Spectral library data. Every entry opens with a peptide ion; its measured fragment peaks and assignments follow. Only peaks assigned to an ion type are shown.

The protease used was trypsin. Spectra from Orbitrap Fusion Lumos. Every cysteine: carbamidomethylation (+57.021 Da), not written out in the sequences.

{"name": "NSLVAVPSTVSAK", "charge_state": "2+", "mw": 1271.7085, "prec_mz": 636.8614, "x": [689.3820,859.4875,315.1658,958.5503,298.1375,202.0820,788.4510,297.1547,129.1022,305.1813,174.0876,414.2331,200.1388,287.1710,147.1124,485.2723,671.3730], "rel_int": [999,632,535,406,269,240,222,206,188,123,101,100,94,76,72,54,53], "ann": ["y7","y9","b3","y10","b3-NH3","b2","y8","b3-H2O","y1-H2O","y3","a2","b4","y2-H2O","a3","y1","b5","y7-H2O"]}
Posterior probability: 99%